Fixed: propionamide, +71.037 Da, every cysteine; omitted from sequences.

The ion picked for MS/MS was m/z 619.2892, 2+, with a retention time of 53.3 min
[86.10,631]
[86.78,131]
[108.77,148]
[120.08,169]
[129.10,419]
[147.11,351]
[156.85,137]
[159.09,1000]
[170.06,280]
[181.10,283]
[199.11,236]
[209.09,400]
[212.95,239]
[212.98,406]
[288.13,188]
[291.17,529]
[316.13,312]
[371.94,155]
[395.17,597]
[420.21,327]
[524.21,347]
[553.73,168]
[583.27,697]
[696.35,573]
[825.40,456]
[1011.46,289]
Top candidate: EPWEIYESGK
Confidence: 99%
Next best: nothing close
PTMs: none | Calculated monoisotopic mass: 1236.5663 Da | Precursor error: -2.0 ppm | Matched intensity: 78% | Backbone bonds with an ion: 7 of 9 | Observed mass: 1236.564 Da
Interpreted peaks:
imm. W	159.09
y_5	583.27
imm. L/I	86.10
b_3-H2O	395.17
y_6	696.35
y_3	291.17
y_7	825.40
y_1-H2O	129.10
b_2-H2O	209.09
y_1	147.11
b_4-H2O	524.21
y_4	420.21
int. WE	316.13
y_8	1011.46
a_2	199.11
int. WE-CO	288.13

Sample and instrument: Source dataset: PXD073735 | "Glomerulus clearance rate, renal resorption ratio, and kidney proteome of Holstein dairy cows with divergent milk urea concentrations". The analysed material came from Bos taurus. Sample details: strain: German Holstein; material: kidney cortex and medulla; medium: total mixed ration, 15% crude protein. Digestion of the proteins employed trypsin. Acquisition was done on Q Exactive HF.